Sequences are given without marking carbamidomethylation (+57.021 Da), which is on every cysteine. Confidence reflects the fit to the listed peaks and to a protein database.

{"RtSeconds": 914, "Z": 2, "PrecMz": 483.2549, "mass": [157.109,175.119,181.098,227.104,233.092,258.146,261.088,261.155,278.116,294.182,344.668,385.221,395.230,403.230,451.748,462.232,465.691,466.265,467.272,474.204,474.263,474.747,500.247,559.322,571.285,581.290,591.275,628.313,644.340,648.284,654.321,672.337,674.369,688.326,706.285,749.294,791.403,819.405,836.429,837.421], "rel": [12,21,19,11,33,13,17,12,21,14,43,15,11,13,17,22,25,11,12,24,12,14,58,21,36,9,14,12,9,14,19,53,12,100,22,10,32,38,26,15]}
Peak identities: 294.182 is y2 +FK; 395.230 is y3 +T; 466.265 is y4 +A; 581.290 is y5 +N(deam); 385.221 is b3 +RVE; 500.247 is b4 +N(deam); 571.285 is b5 +A; 672.337 is b6 +T; 819.405 is b7 +F; 791.403 is y7-H2O; 654.321 is b6-H2O; 644.340 is a6; 474.747 is precursor-NH3^2
Top candidate: RVEN(deam)ATFK (confidence 0.99)
Mods: deamidation on N4; Monoisotopic mass: 964.4978 Da; Error: -2.6 ppm; Protein's organism: Aquifex aeolicus; Measured neutral mass: 964.495 Da; Order not fixed by the main ion series: R1-E3

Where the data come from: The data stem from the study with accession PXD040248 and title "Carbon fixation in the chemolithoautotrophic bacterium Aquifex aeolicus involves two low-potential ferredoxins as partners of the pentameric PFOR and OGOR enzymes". Material from Aquifex aeolicus was analysed. Recorded for this sample: strain: VF5; material: cells; medium: SME mineral medium with thiosulfate under H2/CO2; time: late exponential phase; extract: total protein extract (5% SDS), S-Trap digestion. Proteolysis was carried out with trypsin. Which instrument and fragmentation? Q Exactive and HCD.